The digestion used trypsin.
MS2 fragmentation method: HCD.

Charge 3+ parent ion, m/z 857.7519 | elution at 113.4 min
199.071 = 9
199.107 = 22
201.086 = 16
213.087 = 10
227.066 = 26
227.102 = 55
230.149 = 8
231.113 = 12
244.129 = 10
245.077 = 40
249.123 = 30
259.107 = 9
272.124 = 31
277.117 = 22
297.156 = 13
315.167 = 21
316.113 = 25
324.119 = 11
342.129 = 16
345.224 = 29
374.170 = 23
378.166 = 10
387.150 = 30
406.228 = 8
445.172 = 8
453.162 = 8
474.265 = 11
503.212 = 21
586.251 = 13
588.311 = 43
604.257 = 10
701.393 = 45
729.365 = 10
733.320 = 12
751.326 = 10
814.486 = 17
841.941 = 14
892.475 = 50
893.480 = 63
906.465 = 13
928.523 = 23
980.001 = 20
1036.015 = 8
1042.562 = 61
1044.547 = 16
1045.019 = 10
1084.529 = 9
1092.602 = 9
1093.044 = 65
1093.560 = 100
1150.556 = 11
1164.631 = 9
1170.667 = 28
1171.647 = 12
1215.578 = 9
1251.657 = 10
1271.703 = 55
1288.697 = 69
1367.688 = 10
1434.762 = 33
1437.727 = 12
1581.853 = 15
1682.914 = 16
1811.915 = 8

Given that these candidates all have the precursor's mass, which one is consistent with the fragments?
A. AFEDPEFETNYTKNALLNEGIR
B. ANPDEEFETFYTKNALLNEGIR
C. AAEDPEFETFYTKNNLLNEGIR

C, i.e. AAEDPEFETFYTKNNLLNEGIR. Matched b and y ions by option: 5 for A, 5 for B and 20 for C.

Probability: 99%
Ions assigned:
ion	m/z
internal PE-CO	199.107
internal AE	201.086
internal DP	213.087
internal ED-H2O	227.066
internal PE	227.102
internal TK	230.149
internal TF-H2O	231.113
a3	244.129
internal ED	245.077
internal TF	249.123
internal EF-H2O	259.107
b3	272.124
internal EF	277.117
internal AED	316.113
internal EDP-H2O	324.119
internal EDP	342.129
y3	345.224
internal PEF	374.170
internal FET	378.166
b4	387.150
y4	474.265
internal PEFE	503.212
y5	588.311
internal PEFET	604.257
y6	701.393
internal PEFETF	751.326
y7	814.486
y14²⁺	841.941
y15²⁺	906.465
y8	928.523
y16²⁺	980.001
y17-NH3²⁺	1036.015
y9	1042.562
y18-NH3²⁺	1084.529
y18²⁺	1093.044
y19²⁺	1150.556
y10	1170.667
y11	1271.703
y12	1434.762
y13	1581.853
y14	1682.914
y15	1811.915